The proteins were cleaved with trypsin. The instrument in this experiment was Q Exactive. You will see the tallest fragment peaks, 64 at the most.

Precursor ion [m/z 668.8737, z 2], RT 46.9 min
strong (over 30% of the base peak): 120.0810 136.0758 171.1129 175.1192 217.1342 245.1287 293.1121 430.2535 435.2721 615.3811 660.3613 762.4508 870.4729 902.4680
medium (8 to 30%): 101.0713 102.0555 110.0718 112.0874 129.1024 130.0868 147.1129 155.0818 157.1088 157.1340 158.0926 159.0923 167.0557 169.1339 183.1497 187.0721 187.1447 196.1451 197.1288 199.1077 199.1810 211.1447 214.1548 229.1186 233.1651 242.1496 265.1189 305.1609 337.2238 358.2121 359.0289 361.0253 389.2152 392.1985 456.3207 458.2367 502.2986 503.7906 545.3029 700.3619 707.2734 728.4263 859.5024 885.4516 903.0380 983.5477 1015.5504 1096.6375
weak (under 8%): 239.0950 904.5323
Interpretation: RFEQLIDIFR
How sure: very likely, 90%
Modifications: none
Molecular formula: C62H97N17O16
Monoisotopic mass: 1335.7299 Da
Precursor error: +2.2 ppm
Share of listed intensity explained: 33%
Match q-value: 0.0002
Measured neutral mass: 1335.733 Da
Order taken from the database: R1-E3, Q4-D7
Interpreted peaks:
* 175.1192 = y1
* 435.2721 = y3
* 904.5323 = y7
* 902.4680 = b7
* 1015.5504 = b8
* 157.1088 = y1-H2O
* 158.0926 = y1-NH3
* 305.1609 = y2-NH3
* 885.4516 = b7-NH3
* 660.3613 = prec-NH3^2
* 101.0713 = immonium Q
* 102.0555 = immonium E
* 112.0874 = immonium R-NH3
* 120.0810 = immonium F